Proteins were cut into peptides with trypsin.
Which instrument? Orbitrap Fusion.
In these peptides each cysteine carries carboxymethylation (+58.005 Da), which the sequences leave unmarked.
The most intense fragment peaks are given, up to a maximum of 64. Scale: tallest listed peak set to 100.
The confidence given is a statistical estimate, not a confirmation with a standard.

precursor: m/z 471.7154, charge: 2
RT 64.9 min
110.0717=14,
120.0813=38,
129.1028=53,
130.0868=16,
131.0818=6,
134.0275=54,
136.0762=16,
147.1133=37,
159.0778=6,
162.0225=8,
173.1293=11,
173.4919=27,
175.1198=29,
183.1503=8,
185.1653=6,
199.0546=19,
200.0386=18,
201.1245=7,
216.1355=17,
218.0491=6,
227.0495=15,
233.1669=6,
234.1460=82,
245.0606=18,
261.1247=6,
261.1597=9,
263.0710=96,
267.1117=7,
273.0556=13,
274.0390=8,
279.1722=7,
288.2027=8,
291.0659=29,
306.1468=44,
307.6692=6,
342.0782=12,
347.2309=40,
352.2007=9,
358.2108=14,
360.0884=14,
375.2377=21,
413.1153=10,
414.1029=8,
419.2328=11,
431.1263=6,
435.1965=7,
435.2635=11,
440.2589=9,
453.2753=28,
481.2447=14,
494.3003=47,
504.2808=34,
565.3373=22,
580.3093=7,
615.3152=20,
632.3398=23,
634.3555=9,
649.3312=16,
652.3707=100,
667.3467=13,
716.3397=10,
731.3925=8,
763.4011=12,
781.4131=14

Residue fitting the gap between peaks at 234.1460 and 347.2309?
The match is leucine or isoleucine (L/I): gap 113.0849, residue mass 113.0841.

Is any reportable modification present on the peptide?
No.

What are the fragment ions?
ion	m/z
y1 +K	147.1133
y2 +S	234.1460
y3 +L	347.2309
y4 +F	494.3003
y5 +A	565.3373
y6 +S	652.3707
y7 +E	781.4131
b2 +CE	291.0659
y1-18	129.1028
y1-17	130.0868
y2-18	216.1355
y6-18	634.3555
y7-18	763.4011
b2-18	273.0556
b3-18	360.0884
b4-18	431.1263
a1	134.0275
a2	263.0710
SA-28 internal	131.0818
SA internal	159.0778
LS-28 internal	173.1293
LS internal	201.1245
FL-28 internal	233.1669
FL internal	261.1597
SAF internal	306.1468
SAFL internal	419.2328
imm F	120.0813

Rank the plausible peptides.
CESAFLSK
Posterior probability: 99%